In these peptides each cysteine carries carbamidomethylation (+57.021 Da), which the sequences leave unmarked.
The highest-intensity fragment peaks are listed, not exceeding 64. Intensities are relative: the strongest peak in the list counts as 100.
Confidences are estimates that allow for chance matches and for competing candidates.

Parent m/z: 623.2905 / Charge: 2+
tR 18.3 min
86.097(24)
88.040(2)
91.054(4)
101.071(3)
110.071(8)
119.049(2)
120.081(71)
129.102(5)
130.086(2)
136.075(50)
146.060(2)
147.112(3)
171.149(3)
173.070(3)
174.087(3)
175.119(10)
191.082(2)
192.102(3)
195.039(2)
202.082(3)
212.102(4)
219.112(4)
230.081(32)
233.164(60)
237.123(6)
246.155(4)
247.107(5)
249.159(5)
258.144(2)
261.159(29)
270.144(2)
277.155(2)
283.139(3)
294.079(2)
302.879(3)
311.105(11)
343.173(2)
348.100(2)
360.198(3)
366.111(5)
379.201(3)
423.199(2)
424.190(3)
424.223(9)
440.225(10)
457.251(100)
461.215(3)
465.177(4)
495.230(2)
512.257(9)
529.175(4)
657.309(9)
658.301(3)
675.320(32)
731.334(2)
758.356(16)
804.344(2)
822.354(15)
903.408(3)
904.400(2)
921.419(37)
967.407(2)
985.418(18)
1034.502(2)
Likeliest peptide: FLYM[+15.9949]W[+31.9898]PNAR, probability 0.90
Monoisotopic mass: 1244.5648 Da; Precursor mass error: +1.3 ppm; Share of listed intensity explained: 77%; Protein match: Methylcrotonoyl-CoA carboxylase beta chain, mitochondrial (Mccc2, Q3ULD5); Location: 461-469; Order not shown by the fragments: F1-L2
Marked peaks: [(175.119, "y1+"), (246.155, "y2+"), (360.198, "y3+"), (457.251, "y4+"), (675.320, "y5+"), (822.354, "y6+"), (985.418, "y7+"), (261.159, "b2+"), (424.223, "b3+"), (343.173, "y3-NH3+"), (440.225, "y4-NH3+"), (758.356, "y6-CH4SO+"), (921.419, "y7-CH4SO+"), (1034.502, "y8-CH4SO+"), (233.164, "a2+"), (212.102, "internal-PN"), (249.159, "internal-LY-CO"), (277.155, "internal-LY"), (283.139, "internal-PNA"), (311.105, "internal-YM[+15.9949]"), (366.111, "internal-M[+15.9949]W[+31.9898]"), (424.190, "internal-LYM[+15.9949]"), (529.175, "internal-YM[+15.9949]W[+31.9898]"), (86.097, "imm. L/I"), (120.081, "imm. F"), (136.075, "imm. Y")]

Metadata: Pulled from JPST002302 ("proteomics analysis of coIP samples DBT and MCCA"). organism=Mus musculus. Recorded for this sample: treatment: anti-MCCA antibody pull-down. Enzyme used for proteolysis: trypsin. Recorded with HCD fragmentation (instrument: Q Exactive).